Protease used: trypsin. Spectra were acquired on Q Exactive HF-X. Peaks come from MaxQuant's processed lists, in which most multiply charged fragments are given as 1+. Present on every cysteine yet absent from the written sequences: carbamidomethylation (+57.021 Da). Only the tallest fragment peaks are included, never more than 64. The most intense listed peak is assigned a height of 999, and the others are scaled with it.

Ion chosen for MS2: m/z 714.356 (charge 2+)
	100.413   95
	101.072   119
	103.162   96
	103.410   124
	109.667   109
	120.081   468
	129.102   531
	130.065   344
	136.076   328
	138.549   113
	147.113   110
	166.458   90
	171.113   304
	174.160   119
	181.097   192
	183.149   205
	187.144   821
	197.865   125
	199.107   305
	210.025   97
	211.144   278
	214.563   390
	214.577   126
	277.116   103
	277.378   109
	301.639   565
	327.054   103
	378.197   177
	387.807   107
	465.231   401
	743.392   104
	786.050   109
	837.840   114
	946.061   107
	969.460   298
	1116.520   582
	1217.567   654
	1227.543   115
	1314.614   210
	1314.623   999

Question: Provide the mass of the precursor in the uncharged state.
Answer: Neutral mass: 1426.697 Da; formula: (m/z − 1.00728) × 2.

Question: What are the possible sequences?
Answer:
  IPTFEDFLSSSGK	0.99

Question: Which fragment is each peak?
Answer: 1314.623 = y12; 1217.567 = y11; 1116.520 = y10; 129.102 = y1-H2O; 120.081 = immonium F; 465.231 = y5; 199.107 = int. PT; 171.113 = int. PT-CO; 969.460 = y9; 211.144 = b2; 183.149 = a2; 181.097 = int. PT-H2O; 378.197 = y4; 147.113 = y1; 277.116 = int. FE

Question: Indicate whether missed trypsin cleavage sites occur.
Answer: Missed sites: 0.

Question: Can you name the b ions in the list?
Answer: b2.